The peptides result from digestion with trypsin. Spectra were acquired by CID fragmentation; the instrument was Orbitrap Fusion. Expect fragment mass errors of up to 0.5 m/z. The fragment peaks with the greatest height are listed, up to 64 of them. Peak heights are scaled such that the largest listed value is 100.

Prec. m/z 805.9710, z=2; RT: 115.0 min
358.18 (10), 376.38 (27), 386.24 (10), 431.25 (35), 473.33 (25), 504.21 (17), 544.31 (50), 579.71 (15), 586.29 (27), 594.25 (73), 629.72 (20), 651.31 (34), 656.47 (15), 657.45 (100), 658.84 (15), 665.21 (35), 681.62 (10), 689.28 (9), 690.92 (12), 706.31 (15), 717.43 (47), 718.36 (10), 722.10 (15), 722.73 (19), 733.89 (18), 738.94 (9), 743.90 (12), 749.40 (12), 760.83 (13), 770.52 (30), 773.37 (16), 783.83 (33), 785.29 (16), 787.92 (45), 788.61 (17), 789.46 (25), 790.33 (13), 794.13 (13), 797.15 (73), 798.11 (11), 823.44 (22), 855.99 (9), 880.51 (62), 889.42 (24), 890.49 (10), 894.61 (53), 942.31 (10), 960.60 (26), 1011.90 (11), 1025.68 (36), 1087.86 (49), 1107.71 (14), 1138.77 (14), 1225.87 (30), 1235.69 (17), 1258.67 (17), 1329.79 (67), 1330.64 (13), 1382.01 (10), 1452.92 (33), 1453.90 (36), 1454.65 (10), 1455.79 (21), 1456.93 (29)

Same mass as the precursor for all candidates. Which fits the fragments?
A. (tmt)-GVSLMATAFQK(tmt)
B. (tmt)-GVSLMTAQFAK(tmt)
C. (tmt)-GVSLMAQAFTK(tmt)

(tmt)-GVSLMATAFQK(tmt), option A. Series b and y, matched ions: 18 for A, 13 for B and 12 for C.

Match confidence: high, 99%
Peak identities: 797.15 (precursor-H2O++), 894.61 (y6+), 717.43 (b5+), 1025.68 (y7+), 651.31 (y3+), 770.52 (b6-H2O+), 1225.87 (y9+), 586.29 (b4+), 376.38 (y1+), 960.60 (b8+), 473.33 (b3+), 889.42 (b7+), 823.44 (y5+), 788.61 (b6+), 1235.69 (b10+), 1107.71 (b9+), 1138.77 (y8+), 890.49 (b7+ 13C), 386.24 (b2+), 718.36 (b5+ 13C)